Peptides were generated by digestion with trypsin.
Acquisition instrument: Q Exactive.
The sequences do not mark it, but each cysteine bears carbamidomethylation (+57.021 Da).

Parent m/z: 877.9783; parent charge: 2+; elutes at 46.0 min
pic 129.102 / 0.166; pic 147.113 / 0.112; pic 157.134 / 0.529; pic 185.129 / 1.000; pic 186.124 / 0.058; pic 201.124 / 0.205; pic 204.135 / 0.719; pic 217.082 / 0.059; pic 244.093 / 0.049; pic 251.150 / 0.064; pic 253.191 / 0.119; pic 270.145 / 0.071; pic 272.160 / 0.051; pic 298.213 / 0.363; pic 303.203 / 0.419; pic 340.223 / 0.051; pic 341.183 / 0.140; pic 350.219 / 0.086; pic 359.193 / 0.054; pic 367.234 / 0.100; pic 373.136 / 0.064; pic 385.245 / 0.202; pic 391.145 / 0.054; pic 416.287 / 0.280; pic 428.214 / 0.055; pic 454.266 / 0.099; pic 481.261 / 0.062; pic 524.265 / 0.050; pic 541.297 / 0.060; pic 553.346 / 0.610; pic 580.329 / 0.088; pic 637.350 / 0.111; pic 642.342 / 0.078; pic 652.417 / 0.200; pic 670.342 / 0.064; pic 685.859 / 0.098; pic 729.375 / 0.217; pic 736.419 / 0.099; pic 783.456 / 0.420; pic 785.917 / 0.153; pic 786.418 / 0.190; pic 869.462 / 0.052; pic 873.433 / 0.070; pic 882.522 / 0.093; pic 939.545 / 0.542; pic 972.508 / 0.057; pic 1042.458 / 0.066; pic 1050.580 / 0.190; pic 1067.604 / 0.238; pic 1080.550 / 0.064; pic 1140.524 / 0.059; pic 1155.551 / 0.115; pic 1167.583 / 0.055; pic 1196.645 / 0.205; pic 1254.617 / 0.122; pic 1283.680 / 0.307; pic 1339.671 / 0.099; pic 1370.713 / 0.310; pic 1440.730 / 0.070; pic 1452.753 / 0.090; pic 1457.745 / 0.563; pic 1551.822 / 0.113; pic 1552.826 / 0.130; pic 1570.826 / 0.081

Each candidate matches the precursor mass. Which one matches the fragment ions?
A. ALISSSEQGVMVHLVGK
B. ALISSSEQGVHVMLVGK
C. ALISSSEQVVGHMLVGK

A, sequence ALISSSEQGVMVHLVGK. Looking at matched b and y ions, we get 28 for A, 26 for B and 22 for C.

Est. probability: 0.99
Assignments: 129.102 -> y1-H2O, 147.113 -> y1, 157.134 -> a2, 185.129 -> b2, 186.124 -> y2-H2O, 201.124 -> internal IS, 204.135 -> y2, 217.082 -> internal SE, 251.150 -> internal HL, 298.213 -> b3, 303.203 -> y3, 350.219 -> internal VHL, 367.234 -> b4-H2O, 385.245 -> b4, 391.145 -> internal SSSE, 416.287 -> y4, 454.266 -> b5-H2O, 481.261 -> internal MVHL, 541.297 -> b6-H2O, 553.346 -> y5, 642.342 -> y12²⁺, 652.417 -> y6, 670.342 -> b13²⁺, 685.859 -> y13²⁺, 729.375 -> y14²⁺, 783.456 -> y7, 785.917 -> y15²⁺, 786.418 -> y15²⁺ iso1, 869.462 -> prec-NH3²⁺, 873.433 -> b9, 882.522 -> y8, 939.545 -> y9, 972.508 -> b10, 1050.580 -> y10-NH3, 1067.604 -> y10, 1196.645 -> y11, 1283.680 -> y12, 1339.671 -> b13, 1370.713 -> y13, 1452.753 -> b14, 1457.745 -> y14, 1551.822 -> b15, 1552.826 -> y15-H2O, 1570.826 -> y15